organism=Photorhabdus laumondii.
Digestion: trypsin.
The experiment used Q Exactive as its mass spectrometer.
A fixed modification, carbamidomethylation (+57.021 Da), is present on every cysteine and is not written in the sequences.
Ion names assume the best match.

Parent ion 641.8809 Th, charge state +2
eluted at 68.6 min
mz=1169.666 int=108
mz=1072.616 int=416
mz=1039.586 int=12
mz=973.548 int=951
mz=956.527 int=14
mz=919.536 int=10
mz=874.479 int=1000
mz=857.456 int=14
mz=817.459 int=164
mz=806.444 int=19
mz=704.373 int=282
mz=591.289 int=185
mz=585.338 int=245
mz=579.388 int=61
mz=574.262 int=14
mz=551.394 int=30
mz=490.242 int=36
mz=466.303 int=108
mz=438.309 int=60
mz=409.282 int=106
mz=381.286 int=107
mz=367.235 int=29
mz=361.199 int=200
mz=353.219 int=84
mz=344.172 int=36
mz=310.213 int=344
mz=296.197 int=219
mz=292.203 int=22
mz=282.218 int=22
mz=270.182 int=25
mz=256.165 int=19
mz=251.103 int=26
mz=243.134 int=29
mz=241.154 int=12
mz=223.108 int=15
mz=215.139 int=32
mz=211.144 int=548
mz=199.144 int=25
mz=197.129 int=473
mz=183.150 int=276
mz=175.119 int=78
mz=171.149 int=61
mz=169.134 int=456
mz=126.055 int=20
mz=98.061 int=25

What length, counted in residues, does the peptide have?
11 residues.

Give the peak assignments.
874.479: y7; 973.548: y8; 211.144: b2; 197.129: PV internal; 169.134: PV-28 internal; 1072.616: y9; 310.213: b3; 704.373: y5; 183.150: a2; 585.338: y10(2+); 296.197: PVV internal; 361.199: y2; 591.289: y4; 817.459: y6; 466.303: b5; 1169.666: y10; 381.286: a4; 409.282: b4; 353.219: PVVG internal; 175.119: y1; 171.149: VV-28 internal; 579.388: b6; 438.309: a5; 490.242: y3; 344.172: y2-17; 215.139: IT internal; 551.394: a6; 199.144: VV internal; 270.182: VGL internal; 292.203: b3-18; 282.218: a3; 256.165: VVG internal; 857.456: y7-17; 956.527: y8-17; 574.262: y4-17

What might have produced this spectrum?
{"LPVVGLITEWR": "99%"}

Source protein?
CTP synthase (pyrG, Q7N836), residues 410 to 420.

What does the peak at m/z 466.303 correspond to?
m/z 466.303 is labelled b5, which refers to the first 5 residues (LPVVG), charge 1+.

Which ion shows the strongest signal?
At m/z 874.479: y7, corresponding to the last 7 residues (GLITEWR), charge 1+.

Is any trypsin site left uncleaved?
None present.